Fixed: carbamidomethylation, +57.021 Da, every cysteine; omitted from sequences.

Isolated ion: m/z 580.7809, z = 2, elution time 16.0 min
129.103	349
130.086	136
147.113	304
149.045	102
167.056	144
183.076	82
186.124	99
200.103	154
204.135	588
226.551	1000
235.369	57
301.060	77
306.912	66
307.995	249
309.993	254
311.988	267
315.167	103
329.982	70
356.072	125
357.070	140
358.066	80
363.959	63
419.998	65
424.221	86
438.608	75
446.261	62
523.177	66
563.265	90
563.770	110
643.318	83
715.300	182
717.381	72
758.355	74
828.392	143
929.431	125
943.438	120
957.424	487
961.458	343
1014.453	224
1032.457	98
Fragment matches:
y1-H2O	129.103
y1-NH3	130.086
y1	147.113
b2-NH3	183.076
y2-H2O	186.124
b2	200.103
y2	204.135
y3-H2O	315.167
y4	446.261
b6	715.300
y6	717.381
b7	828.392
a8	929.431
y8-H2O	943.438
b8	957.424
y8	961.458
b9	1014.453
Peptide matches: {"AQDERDLEGK": "firm"}
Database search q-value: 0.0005 | Source protein: Elongation factor 2 (FOMPIDRAFT_1023239, S8E972) | Residues: 308-317 | Measured neutral mass: 1159.547 Da | Order not shown by the fragments: A1-Q2, D3-E4, R5-D6

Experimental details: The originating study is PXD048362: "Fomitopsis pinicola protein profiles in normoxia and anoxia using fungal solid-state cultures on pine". The sample is from Fomitopsis pinicola. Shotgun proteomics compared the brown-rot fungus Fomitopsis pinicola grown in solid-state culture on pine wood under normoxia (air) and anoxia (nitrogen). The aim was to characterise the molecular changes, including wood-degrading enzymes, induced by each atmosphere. Proteolysis: trypsin. Acquired on Orbitrap Exploris 480.